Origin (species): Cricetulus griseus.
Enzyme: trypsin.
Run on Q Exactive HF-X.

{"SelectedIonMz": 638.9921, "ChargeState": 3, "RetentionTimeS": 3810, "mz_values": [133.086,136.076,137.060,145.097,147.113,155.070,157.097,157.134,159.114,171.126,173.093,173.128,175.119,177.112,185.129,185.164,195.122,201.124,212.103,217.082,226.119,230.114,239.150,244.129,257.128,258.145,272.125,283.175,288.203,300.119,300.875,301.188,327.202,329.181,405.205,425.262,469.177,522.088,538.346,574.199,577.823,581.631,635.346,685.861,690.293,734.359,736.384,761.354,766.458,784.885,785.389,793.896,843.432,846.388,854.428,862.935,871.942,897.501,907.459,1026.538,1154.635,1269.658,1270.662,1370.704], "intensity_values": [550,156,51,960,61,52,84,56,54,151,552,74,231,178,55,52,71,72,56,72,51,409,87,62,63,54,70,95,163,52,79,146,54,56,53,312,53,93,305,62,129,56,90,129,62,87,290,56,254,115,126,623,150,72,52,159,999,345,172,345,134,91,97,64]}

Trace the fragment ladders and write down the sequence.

The neutral mass calculated from the precursor m/z 638.9921 and charge 3+ is 1913.954 Da.

We read the y series from the C-terminus, starting from water plus a proton (19.018):
y1 175.119: +156.101 = R
y2 288.203: +113.084 = L/I
y3 425.262: +137.059 = H
y4 538.346: +113.084 = L/I
y6 766.458: +228.112 = maybe D + L/I, or E + V, or M + P; order not shown
y7 897.501: +131.043 = M
y8 1026.538: +129.037 = E
y9 1154.635: +128.097 = K
y10 1269.658: +115.023 = D
y11 1370.704: +101.046 = T
Mass difference, last y ion to MH+: 544.26 = a gap (residues unknown)

b series, read from the N-terminus, beginning at a proton (1.007):
b2 173.093: +172.086 = maybe A + T; order not shown
b3 230.114: +57.021 = G
b4 329.181: +99.067 = V

Given the precursor mass, the b ion at 329.181 and the y ion at 1370.704 break bonds that are 216.08 apart: maybe C + L/I, or D + T, or E + S; order not shown

Putting the steps together: <172.086>GV<216.08>TDKEM<228.112>LHLR. This is not a full sequence. Each L may be isoleucine.

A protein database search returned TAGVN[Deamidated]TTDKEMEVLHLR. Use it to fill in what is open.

TA accounts for the 172.086 gap (calc. 172.085).
N[Deamidated]T accounts for the 216.08 gap (calc. 216.075).
EV accounts for the 228.112 gap (calc. 228.111).
Its calculated mass is 1913.952 Da, and the precursor gives 1913.954.

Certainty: 0.99
Explained peaks:
- a(2), 145.097
- internal GV, 157.097
- b(2), 173.093
- y(1), 175.119
- b(3)-H2O, 212.103
- internal N[Deamidated]T, 217.082
- b(3), 230.114
- internal DK, 244.129
- internal KE, 258.145
- internal GVN[Deamidated], 272.125
- y(2), 288.203
- a(4), 301.188
- b(4), 329.181
- y(3), 425.262
- y(4), 538.346
- y(9)++, 577.823
- y(15)+++, 581.631
- y(11)++, 685.861
- y(12)++, 736.384
- y(6), 766.458
- y(13)-H2O++, 784.885
- y(13)-NH3++, 785.389
- y(13)++, 793.896
- y(14)++, 843.432
- y(15)-H2O++, 862.935
- y(15)++, 871.942
- y(7), 897.501
- y(16)++, 907.459
- y(8), 1026.538
- y(9), 1154.635
- y(10), 1269.658
- y(10) isotope, 1270.662
- y(11), 1370.704